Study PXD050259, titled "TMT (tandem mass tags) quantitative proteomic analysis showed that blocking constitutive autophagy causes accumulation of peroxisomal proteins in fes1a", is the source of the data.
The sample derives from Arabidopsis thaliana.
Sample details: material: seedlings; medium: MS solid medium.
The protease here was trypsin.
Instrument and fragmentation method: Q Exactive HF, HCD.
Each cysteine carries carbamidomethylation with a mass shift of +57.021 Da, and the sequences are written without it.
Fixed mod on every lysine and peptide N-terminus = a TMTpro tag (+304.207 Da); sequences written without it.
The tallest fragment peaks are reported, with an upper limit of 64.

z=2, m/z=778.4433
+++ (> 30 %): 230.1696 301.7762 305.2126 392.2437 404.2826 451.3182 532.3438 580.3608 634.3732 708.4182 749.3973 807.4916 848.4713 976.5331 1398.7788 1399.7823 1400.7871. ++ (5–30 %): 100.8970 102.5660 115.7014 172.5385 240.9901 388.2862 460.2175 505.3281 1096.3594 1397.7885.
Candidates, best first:
  SIEDVQEK (prob. 0.99)
Calculated mass: 1554.8750 Da
Share of listed intensity explained: 48%
Cleavages seen: 7 of 7
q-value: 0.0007
Observed mass: 1554.872 Da
Order taken from the database: none
Assignments: y1 +K 451.3182, y2 +E 580.3608, y3 +Q 708.4182, y4 +V 807.4916, b1 +S 392.2437, b2 +I 505.3281, b3 +E 634.3732, b4 +D 749.3973, b5 +V 848.4713, b6 +Q 976.5331, cleaved tag 305.2126